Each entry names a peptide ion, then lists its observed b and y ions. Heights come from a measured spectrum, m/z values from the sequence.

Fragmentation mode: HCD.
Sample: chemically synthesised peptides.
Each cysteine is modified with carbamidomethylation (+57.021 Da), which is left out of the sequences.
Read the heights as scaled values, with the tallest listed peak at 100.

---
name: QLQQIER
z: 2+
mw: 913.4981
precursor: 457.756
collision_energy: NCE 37
peakList:
  - [175.119, 73, "y1"]
  - [242.150, 14, "b2"]
  - [304.162, 47, "y2"]
  - [370.208, 11, "b3"]
  - [417.246, 44, "y3"]
  - [545.304, 65, "y4"]
  - [673.363, 100, "y5"]
  - [786.447, 18, "y6"]

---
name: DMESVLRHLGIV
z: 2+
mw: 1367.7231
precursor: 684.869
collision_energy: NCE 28
peakList:
  - [118.086, 1, "y1"]
  - [231.170, 6, "y2"]
  - [247.075, 11, "b2"]
  - [288.192, 2, "y3"]
  - [376.117, 9, "b3"]
  - [401.276, 6, "y4"]
  - [463.149, 5, "b4"]
  - [484.735, 17, "b8^2+"]
  - [497.314, 11, "y9^2+"]
  - [538.335, 7, "y5"]
  - [541.277, 41, "b9^2+"]
  - [561.835, 13, "y10^2+"]
  - [562.218, 3, "b5"]
  - [569.787, 77, "b10^2+"]
  - [626.329, 100, "b11^2+"]
  - [627.355, 19, "y11^2+"]
  - [694.436, 13, "y6"]
  - [807.520, 16, "y7"]
  - [831.403, 8, "b7"]
  - [906.588, 6, "y8"]
  - [968.462, 15, "b8"]
  - [993.620, 12, "y9"]
  - [1081.546, 4, "b9"]
  - [1122.663, 6, "y10"]
  - [1138.567, 4, "b10"]

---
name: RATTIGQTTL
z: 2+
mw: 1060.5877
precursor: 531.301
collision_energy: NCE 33
peakList:
  - [132.102, 21, "y1"]
  - [228.146, 2, "b2"]
  - [233.150, 45, "y2"]
  - [272.166, 7, "b5^2+"]
  - [300.677, 8, "b6^2+"]
  - [334.197, 6, "y3"]
  - [364.706, 3, "b7^2+"]
  - [415.230, 9, "b8^2+"]
  - [430.241, 23, "b4"]
  - [543.325, 83, "b5"]
  - [600.346, 47, "b6"]
  - [728.405, 100, "b7"]
  - [829.453, 41, "b8"]
  - [930.500, 15, "b9"]

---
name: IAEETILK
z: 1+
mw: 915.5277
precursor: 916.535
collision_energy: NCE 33
peakList:
  - [147.113, 24, "y1"]
  - [185.128, 31, "b2"]
  - [260.197, 51, "y2"]
  - [314.171, 47, "b3"]
  - [373.281, 42, "y3"]
  - [443.214, 38, "b4"]
  - [474.329, 53, "y4"]
  - [544.261, 100, "b5"]
  - [603.371, 29, "y5"]
  - [657.345, 38, "b6"]
  - [732.414, 18, "y6"]
  - [803.451, 18, "y7"]

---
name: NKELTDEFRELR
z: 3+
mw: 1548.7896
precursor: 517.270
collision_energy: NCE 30
peakList:
  - [175.119, 6, "y1"]
  - [287.177, 2, "y4^2+"]
  - [288.203, 14, "y2"]
  - [360.711, 23, "y5^2+"]
  - [372.188, 4, "b3"]
  - [417.246, 2, "y3"]
  - [425.233, 20, "y6^2+"]
  - [482.746, 4, "y7^2+"]
  - [485.272, 3, "b4"]
  - [533.270, 22, "y8^2+"]
  - [589.812, 100, "y9^2+"]
  - [631.804, 2, "b10^2+"]
  - [654.333, 58, "y10^2+"]
  - [701.346, 3, "b6"]
  - [718.381, 37, "y11^2+"]
  - [830.389, 2, "b7"]

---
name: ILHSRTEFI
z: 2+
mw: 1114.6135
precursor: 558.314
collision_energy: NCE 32
peakList:
  - [132.102, 11, "y1"]
  - [227.175, 5, "b2"]
  - [279.170, 7, "y2"]
  - [364.234, 10, "b3"]
  - [419.233, 12, "b7^2+"]
  - [445.230, 100, "y7^2+"]
  - [492.767, 19, "b8^2+"]
  - [501.772, 32, "y8^2+"]
  - [665.362, 3, "y5"]
  - [752.394, 56, "y6"]
  - [837.458, 12, "b7"]
  - [889.453, 71, "y7"]
  - [984.526, 7, "b8"]
  - [1002.537, 13, "y8"]

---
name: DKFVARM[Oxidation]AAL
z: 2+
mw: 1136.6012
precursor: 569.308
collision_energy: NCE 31
peakList:
  - [132.102, 9, "y1"]
  - [203.139, 8, "y2"]
  - [244.129, 57, "b2"]
  - [391.198, 42, "b3"]
  - [432.723, 2, "b7^2+"]
  - [468.242, 15, "b8^2+"]
  - [490.266, 28, "b4"]
  - [503.761, 34, "b9^2+"]
  - [511.794, 18, "y9^2+"]
  - [561.303, 4, "b5"]
  - [577.313, 11, "y5"]
  - [648.350, 56, "y6"]
  - [717.404, 5, "b6"]
  - [747.418, 79, "y7"]
  - [864.440, 3, "b7"]
  - [894.487, 100, "y8"]
  - [935.477, 6, "b8"]
  - [1006.514, 6, "b9"]

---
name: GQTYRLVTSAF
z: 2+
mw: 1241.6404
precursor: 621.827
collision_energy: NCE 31
peakList:
  - [166.086, 100, "y1"]
  - [186.087, 28, "b2"]
  - [237.123, 45, "y2"]
  - [287.135, 6, "b3"]
  - [324.155, 7, "y3"]
  - [360.195, 3, "b6^2+"]
  - [409.730, 6, "b7^2+"]
  - [425.203, 10, "y4"]
  - [460.253, 4, "b8^2+"]
  - [503.769, 5, "b9^2+"]
  - [606.299, 12, "b5"]
  - [719.383, 15, "b6"]
  - [793.457, 5, "y7"]
  - [818.452, 52, "b7"]
  - [919.500, 30, "b8"]
  - [956.520, 12, "y8"]
  - [1006.532, 34, "b9"]
  - [1057.568, 34, "y9"]
  - [1077.569, 46, "b10"]

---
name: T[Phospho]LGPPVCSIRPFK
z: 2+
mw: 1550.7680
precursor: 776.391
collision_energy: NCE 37
peakList:
  - [147.113, 6, "y1"]
  - [294.181, 5, "y2"]
  - [295.105, 2, "b2"]
  - [391.234, 6, "y3"]
  - [454.245, 2, "y7^2+"]
  - [503.779, 3, "y8^2+"]
  - [547.335, 6, "y4"]
  - [552.305, 28, "y9^2+"]
  - [600.832, 100, "y10^2+"]
  - [629.342, 11, "y11^2+"]
  - [747.451, 11, "y6"]
  - [907.482, 30, "y7"]
  - [1006.550, 13, "y8"]
  - [1103.603, 47, "y9"]
  - [1200.656, 29, "y10"]
  - [1257.677, 11, "y11"]
  - [1370.761, 4, "y12"]